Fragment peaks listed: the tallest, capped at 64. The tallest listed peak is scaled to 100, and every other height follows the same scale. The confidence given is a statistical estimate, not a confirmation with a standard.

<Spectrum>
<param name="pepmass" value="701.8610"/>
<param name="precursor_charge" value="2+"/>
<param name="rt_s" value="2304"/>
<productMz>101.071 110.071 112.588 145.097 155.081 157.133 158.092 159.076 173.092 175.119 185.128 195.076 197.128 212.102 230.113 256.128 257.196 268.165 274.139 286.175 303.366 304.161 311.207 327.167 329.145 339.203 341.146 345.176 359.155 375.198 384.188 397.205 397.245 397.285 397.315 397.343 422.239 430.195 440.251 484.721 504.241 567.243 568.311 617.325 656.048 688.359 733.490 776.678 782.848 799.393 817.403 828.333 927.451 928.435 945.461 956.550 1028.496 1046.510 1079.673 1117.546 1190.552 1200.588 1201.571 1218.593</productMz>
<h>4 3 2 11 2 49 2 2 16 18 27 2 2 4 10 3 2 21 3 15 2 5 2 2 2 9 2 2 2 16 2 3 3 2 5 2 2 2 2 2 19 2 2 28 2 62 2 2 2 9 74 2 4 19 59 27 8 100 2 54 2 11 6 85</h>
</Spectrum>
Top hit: AITATQEALEAER
Assignment confidence: confident
Modifications: none; Calculated monoisotopic mass: 1401.7100 Da; Error: -1.8 ppm; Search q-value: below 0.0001; Protein: Putative DNAj (Hsp40) homolog, subfamily C, member (G4V985); Protein positions: 258-270
Explained peaks: 101.071 = Imm-Q, 145.097 = int TA-CO, 155.081 = int TA-H2O, 157.133 = a(2), 158.092 = y(1)-NH3, 173.092 = int TA, 175.119 = y(1), 185.128 = b(2), 212.102 = int TQ-H2O, 230.113 = int TQ, 256.128 = int TAT-H2O, 268.165 = b(3)-H2O, 274.139 = int TAT, 286.175 = b(3), 304.161 = y(2), 329.145 = int QEA, 339.203 = b(4)-H2O, 341.146 = int TQE-H2O, 359.155 = int TQE, 375.198 = y(3), 430.195 = int ATQE, 440.251 = b(5)-H2O, 504.241 = y(4), 568.311 = b(6)-H2O, 617.325 = y(5), 688.359 = y(6), 799.393 = y(7)-H2O, 817.403 = y(7), 927.451 = y(8)-H2O, 928.435 = y(8)-NH3, 945.461 = y(8), 1028.496 = y(9)-H2O, 1046.510 = y(9), 1117.546 = y(10), 1200.588 = y(11)-H2O, 1201.571 = y(11)-NH3, 1218.593 = y(11)

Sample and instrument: Species of origin: Schistosoma mansoni. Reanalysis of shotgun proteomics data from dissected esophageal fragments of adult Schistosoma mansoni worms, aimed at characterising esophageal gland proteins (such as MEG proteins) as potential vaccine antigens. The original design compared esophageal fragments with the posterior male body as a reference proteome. Sample details: material: esophageal fragment of adult worm; time: adult, 45 days after mouse infection. Protease used: trypsin. MS instrument: Q Exactive HF.